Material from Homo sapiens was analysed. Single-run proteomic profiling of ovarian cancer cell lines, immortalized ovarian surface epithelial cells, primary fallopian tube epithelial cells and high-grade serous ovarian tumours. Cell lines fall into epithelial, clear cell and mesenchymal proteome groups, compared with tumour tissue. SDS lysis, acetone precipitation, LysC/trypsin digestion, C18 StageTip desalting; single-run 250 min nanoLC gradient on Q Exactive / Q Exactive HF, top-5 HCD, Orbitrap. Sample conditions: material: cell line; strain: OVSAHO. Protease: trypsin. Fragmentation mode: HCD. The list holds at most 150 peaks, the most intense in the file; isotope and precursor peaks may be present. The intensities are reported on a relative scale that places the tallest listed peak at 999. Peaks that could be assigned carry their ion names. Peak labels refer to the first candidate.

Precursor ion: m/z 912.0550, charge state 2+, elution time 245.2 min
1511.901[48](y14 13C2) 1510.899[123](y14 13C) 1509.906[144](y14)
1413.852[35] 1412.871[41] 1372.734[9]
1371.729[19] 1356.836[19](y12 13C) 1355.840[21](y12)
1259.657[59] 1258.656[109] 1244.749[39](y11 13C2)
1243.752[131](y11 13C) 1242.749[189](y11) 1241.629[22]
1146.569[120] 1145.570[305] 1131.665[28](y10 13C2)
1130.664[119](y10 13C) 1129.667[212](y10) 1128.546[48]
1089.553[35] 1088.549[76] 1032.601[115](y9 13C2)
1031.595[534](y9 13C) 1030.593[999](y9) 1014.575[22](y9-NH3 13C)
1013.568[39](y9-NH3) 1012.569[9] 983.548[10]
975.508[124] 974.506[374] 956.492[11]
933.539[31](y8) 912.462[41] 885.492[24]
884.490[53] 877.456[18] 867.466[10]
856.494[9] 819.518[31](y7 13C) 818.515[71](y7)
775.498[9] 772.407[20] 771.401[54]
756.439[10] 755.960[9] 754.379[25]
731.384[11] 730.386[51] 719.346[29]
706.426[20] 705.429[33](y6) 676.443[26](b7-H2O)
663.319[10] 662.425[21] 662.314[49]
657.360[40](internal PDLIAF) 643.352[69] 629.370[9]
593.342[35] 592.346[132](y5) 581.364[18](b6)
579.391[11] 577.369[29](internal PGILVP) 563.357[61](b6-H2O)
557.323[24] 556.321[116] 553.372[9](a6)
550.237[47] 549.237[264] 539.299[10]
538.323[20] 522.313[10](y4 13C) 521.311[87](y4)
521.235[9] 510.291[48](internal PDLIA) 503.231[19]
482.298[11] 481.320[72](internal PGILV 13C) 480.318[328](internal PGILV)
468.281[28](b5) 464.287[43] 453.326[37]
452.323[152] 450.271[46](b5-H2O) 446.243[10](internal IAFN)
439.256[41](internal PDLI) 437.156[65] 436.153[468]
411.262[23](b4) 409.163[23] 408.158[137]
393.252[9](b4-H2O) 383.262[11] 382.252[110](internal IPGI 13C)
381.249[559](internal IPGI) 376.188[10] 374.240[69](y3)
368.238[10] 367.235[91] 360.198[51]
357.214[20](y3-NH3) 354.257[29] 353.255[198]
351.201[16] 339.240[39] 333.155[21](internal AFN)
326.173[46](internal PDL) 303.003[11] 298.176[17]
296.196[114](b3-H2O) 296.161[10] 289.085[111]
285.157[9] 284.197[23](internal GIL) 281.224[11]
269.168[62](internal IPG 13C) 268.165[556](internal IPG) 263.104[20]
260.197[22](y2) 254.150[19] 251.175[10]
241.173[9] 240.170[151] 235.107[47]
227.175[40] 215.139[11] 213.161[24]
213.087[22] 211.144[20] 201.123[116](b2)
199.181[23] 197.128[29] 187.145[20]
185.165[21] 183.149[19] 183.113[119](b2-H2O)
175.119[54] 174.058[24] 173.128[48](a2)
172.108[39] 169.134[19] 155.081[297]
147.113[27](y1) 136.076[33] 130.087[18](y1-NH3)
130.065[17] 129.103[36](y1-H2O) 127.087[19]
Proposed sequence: VTIPGILVPDLIAFNLK (confident)
Modified residues: none | Error: -0.7 ppm | Intensity explained: 54% | Protein match: WD repeat and coiled-coil-containing protein (WDCP, Q9H6R7) | Species: Homo sapiens